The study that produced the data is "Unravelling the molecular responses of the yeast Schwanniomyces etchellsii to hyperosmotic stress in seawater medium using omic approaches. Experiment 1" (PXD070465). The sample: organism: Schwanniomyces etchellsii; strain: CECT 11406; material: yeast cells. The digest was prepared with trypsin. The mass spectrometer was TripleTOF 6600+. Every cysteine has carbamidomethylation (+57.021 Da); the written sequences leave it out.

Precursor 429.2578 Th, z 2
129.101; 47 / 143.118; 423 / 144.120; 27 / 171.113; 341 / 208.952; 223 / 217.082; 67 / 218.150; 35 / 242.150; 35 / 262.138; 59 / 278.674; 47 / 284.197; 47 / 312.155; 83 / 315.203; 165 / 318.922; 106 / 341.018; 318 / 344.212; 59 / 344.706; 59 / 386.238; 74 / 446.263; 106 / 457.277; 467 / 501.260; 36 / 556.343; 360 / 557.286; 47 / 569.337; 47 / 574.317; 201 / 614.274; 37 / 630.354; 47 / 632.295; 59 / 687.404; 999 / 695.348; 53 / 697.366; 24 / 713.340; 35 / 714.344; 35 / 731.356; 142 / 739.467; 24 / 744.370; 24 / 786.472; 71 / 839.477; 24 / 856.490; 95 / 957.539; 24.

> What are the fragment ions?
mz,ion
687.404,y6
143.118,a2
171.113,b2
574.317,y5
446.263,y4
786.472,y7
262.138,y2
344.212,y6(2+)
129.101,y1-H2O
284.197,b3
557.286,y5-NH3
242.150,internal-LQ
144.120,a2+i

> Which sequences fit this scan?
AVLQIADK
Chance of being right: 99%
Other contenders: none found

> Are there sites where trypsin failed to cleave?
Count: 0.

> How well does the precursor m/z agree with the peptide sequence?
The calculated m/z is 429.2582, so the error is -0.9 ppm.

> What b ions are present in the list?
b2 and b3.

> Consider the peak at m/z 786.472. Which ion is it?
The signal at m/z 786.472 corresponds to y7, namely the last 7 residues (VLQIADK), charge 1+.